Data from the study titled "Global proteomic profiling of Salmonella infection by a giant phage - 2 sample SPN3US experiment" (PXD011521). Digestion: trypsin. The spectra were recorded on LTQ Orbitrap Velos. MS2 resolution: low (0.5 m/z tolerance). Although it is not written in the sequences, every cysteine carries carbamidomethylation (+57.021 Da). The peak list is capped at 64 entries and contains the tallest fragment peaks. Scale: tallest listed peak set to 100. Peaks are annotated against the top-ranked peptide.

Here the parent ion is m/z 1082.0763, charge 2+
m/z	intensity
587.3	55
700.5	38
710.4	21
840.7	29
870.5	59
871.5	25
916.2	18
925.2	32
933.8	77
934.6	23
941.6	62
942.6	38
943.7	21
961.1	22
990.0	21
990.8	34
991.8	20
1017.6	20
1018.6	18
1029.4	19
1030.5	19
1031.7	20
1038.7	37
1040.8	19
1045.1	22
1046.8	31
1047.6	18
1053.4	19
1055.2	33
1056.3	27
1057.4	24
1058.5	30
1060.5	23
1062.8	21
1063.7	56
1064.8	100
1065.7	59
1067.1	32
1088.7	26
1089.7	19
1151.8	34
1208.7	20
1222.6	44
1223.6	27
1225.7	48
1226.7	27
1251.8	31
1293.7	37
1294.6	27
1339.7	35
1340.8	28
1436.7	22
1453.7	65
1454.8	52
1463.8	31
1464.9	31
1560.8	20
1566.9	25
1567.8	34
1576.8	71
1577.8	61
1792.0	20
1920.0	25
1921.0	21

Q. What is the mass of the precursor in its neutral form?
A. 2162.138 Da, calculated as (m/z − 1.00728) × 2.

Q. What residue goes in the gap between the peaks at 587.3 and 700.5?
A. The gap equals 113.2 and corresponds to leucine or isoleucine (L/I), which has a residue mass of 113.1.

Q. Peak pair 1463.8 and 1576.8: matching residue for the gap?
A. Observed 113.0, residue mass 113.1, matched to leucine or isoleucine (L/I).

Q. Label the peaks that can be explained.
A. 587.3 is y(5) | 700.5 is y(6) | 870.5 is y(8) | 941.6 is y(9) | 1088.7 is y(10) | 1225.7 is y(11) | 1339.7 is y(12) | 1453.7 is y(13) | 1566.9 is y(14) | 840.7 is y(15)(2+) | 933.8 is y(17)(2+) | 1038.7 is y(19)(2+) | 710.4 is b(7) | 1222.6 is b(11) | 1293.7 is b(12) | 1463.8 is b(14) | 1576.8 is b(15) | 1792.0 is b(17) | 1920.0 is b(18) | 1208.7 is y(11)-17 | 1436.7 is y(13)-17 | 1058.5 is b(10)-17 | 871.5 is y(8) M+1 | 942.6 is y(9) M+1 | 1089.7 is y(10) M+1 | 1223.6 is b(11) M+1 | 1226.7 is y(11) M+1 | 1294.6 is b(12) M+1 | 1340.8 is y(12) M+1 | 1454.8 is y(13) M+1 | 1464.9 is b(14) M+1 | 1577.8 is b(15) M+1 | 1921.0 is b(18) M+1

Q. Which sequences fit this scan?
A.
- SPIGELINNHFAGLISQQPK | very high